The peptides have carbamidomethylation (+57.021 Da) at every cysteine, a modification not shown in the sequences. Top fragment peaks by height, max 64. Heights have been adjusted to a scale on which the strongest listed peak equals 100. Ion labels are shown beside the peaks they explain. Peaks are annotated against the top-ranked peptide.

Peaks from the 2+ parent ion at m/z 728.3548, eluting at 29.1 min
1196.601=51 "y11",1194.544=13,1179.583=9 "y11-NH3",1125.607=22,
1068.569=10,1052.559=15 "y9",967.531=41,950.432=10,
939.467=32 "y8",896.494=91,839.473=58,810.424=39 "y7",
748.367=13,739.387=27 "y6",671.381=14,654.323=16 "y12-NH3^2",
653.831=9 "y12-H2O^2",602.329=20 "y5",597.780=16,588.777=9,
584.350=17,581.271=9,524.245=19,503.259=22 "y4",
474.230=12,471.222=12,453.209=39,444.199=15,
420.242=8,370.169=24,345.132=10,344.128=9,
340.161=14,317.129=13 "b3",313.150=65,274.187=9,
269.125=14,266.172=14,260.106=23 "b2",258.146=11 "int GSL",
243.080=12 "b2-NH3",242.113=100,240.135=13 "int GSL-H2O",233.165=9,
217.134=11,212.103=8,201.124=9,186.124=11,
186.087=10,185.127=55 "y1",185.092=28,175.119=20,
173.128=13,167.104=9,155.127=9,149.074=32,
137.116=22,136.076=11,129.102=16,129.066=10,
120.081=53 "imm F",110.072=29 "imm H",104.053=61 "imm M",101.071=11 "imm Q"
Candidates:
* MQGSLEAHVNGFR[+10.0083]: 0.99
Elemental formula: C55[13C]6H96N16[15N]4O19S | Calculated mass: 1454.6964 Da | Share of listed intensity explained: 36% | Bond coverage: 9 of 12 | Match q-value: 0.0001 | Species: Homo sapiens

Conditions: The sample was prepared from Homo sapiens. For digestion, trypsin was used. Fragmentation was carried out by HCD, with Q Exactive as the instrument.